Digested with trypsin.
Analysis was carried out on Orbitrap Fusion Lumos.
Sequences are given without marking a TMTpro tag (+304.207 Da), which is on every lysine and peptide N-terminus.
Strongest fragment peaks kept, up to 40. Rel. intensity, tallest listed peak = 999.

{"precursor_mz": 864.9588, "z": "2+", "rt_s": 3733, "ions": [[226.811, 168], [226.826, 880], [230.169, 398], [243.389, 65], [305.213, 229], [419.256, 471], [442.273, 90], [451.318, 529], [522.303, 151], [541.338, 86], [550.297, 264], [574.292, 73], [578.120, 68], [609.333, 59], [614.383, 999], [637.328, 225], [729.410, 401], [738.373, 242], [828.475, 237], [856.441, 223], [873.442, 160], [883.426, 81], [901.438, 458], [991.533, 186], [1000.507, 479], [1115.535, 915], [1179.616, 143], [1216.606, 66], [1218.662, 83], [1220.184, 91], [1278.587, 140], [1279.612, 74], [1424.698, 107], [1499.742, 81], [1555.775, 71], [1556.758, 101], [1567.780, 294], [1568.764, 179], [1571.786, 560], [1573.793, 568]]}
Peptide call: NMSTYVDYK
Certainty: confident, 99%
Next best: -
Molecular formula: C65[13C]14H123N13[15N]4O23S | Calculated monoisotopic mass: 1727.9050 Da | Error: -1.1 ppm | Matched intensity: 62% | Bond coverage: 8 of 8 | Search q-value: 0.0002 | Neutral mass: 1727.903 Da
Matched peaks: 451.318 is y1, 614.383 is y2, 729.410 is y3, 828.475 is y4, 991.533 is y5, 1179.616 is y7, 419.256 is b1, 550.297 is b2, 637.328 is b3, 738.373 is b4, 901.438 is b5, 1000.507 is b6, 1115.535 is b7, 1278.587 is b8, 883.426 is b5-H2O, 522.303 is a2, 609.333 is a3, 873.442 is a5, 856.441 is precursor-NH3++, 305.213 is cleaved tag